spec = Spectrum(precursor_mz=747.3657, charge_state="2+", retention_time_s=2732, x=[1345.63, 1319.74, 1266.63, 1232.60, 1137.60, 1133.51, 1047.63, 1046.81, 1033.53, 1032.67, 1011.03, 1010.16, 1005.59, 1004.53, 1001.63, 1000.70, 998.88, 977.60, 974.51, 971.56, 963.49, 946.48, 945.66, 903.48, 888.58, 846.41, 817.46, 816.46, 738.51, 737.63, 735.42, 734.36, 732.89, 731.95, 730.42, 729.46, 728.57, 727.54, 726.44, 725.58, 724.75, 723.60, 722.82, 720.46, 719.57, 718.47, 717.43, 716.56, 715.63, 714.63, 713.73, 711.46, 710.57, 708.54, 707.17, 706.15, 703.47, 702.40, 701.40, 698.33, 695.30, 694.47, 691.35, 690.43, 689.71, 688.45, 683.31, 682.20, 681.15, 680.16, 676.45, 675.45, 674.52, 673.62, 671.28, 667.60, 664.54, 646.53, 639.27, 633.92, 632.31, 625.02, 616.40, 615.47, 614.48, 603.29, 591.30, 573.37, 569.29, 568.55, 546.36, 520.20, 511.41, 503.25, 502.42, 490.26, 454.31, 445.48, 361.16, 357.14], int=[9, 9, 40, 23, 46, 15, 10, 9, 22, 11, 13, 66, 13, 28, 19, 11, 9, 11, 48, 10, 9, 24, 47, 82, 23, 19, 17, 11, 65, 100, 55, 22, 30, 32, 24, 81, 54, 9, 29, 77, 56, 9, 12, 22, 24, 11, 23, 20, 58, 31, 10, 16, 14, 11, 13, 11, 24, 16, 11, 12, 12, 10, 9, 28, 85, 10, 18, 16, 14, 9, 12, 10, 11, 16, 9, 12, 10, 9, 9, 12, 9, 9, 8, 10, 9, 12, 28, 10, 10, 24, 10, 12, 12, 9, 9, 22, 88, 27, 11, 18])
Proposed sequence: NIEYAGENIEVSR (0.99)
Chemical formula: C63H100N18O24 | Theoretical neutral mass: 1492.7158 Da | Explained intensity: 22% | Backbone bonds with an ion: 11 of 12 | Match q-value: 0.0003 | Organism: Clostridioides difficile | Precursor neutral mass: 1492.717 Da | Order taken from the database: S12-R13
Fragment annotation:
- 361.16: y3
- 490.26: y4
- 603.29: y5
- 717.43: y6
- 846.41: y7
- 903.48: y8
- 974.51: y9
- 1137.60: y10
- 569.29: y10^2+
- 1266.63: y11
- 633.92: y11^2+
- 690.43: y12^2+
- 357.14: b3
- 520.20: b4
- 591.30: b5
- 1004.53: b9
- 1133.51: b10
- 1232.60: b11
- 573.37: b5-H2O
- 718.47: y6 13C
- 1005.59: b9 13C

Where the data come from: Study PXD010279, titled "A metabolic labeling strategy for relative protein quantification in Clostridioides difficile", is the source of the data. Sample source (organism): Clostridioides difficile 630. The sample: strain: 630Δerm; material: cells; extract: cytosolic protein fraction; medium: brain heart infusion (BHI) complex medium; time: late exponential phase; internal standard: 15N-labelled cells grown on 15N-CDCM. Digested with trypsin. Note that the data were acquired on LTQ Orbitrap Velos with CID fragmentation. Expect fragment mass errors of up to 0.5 m/z.